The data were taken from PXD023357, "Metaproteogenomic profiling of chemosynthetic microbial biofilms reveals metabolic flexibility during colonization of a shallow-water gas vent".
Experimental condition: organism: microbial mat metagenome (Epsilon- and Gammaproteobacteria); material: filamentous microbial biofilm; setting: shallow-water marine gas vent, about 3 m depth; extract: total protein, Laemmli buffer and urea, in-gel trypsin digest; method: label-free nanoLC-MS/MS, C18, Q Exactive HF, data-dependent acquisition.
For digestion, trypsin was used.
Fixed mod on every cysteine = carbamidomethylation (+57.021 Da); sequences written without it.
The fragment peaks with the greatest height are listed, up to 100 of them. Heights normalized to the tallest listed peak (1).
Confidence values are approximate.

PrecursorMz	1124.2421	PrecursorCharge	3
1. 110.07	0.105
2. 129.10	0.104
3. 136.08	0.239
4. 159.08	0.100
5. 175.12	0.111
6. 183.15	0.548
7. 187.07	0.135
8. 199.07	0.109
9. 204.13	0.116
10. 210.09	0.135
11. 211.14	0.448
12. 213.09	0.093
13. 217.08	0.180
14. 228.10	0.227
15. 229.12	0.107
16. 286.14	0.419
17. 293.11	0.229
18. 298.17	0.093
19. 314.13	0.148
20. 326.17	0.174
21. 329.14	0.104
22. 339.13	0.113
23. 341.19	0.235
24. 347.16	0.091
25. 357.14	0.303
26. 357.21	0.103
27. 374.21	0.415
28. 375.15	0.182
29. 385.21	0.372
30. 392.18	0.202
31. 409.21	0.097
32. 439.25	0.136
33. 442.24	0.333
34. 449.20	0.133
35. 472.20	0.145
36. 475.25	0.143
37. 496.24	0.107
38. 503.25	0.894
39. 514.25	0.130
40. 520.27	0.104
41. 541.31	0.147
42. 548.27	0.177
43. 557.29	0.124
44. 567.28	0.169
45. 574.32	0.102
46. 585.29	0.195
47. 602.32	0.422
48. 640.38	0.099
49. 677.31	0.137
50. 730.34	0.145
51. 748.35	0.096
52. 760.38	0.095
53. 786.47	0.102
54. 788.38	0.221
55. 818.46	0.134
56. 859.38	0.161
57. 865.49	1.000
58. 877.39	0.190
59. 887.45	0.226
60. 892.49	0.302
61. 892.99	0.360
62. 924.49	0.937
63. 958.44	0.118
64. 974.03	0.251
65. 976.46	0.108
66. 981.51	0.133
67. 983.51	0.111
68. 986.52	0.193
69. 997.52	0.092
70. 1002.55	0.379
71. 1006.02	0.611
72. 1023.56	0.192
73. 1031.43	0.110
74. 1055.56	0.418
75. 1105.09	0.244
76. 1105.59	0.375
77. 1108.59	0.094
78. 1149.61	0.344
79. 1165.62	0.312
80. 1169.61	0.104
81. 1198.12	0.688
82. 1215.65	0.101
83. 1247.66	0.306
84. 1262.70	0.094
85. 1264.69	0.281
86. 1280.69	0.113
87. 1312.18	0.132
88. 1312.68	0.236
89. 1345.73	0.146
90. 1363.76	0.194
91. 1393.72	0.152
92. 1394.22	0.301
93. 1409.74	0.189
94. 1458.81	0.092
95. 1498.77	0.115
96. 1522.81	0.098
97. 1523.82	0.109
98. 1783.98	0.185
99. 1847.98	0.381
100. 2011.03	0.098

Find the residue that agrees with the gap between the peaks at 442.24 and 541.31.
The gap is 99.07, which matches valine (V), residue mass 99.07.

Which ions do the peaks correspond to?
y2 204.13 | y3 341.19 | y4 442.24 | y5 541.31 | y6 640.38 | y8 865.49 | y9 1002.55 | y10 1165.62 | y12 1409.74 | y13 1522.81 | y14(2+) 818.46 | y16 1847.98 | y16(2+) 924.49 | y17 2011.03 | y17(2+) 1006.02 | y18(2+) 1055.56 | y19(2+) 1105.09 | y20(2+) 1169.61 | y21(2+) 1198.12 | y22(2+) 1247.66 | y23(2+) 1312.18 | y24(2+) 1393.72 | y26(2+) 1498.77 | b2 159.08 | b4 375.15 | b5 472.20 | b6 585.29 | b7 748.35 | b8 877.39 | b9 976.46 | y1-H2O 129.10 | b3-H2O 228.10 | b4-H2O 357.14 | b6-H2O 567.28 | b7-H2O 730.34 | b8-H2O 859.38 | b9-H2O 958.44 | a4 347.16 | a6 557.29 | int. PI-CO 183.15 | int. GE 187.07 | int. SE-H2O 199.07 | int. PI 211.14 | int. PD 213.09 | int. SE 217.08 | int. EV 229.12 | int. EVG 286.14 | int. YE 293.11 | int. SEP 314.13 | int. PDI 326.17 | int. PIY 374.21 | int. VGEV 385.21 | int. YEV 392.18 | int. PDII 439.25 | int. YEVG 449.20 | int. EPIY 503.25 | int. PIYEV 602.32 | immonium H 110.07 | immonium Y 136.08 | y19(2+) M+1 1105.59 | y23(2+) M+1 1312.68 | y24(2+) M+1 1394.22 | y13 M+1 1523.82

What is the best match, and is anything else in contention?
1. ASSEPIYEVGEVVYPDIIMIYHPQVVTHGK	99%

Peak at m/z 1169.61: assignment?
Assignment for m/z 1169.61: y20(2+), i.e. the last 20 residues (EVVYPDIIMIYHPQVVTHGK), charge 2+.

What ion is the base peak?
The signal at m/z 865.49 corresponds to y8, namely the last 8 residues (PQVVTHGK), charge 1+.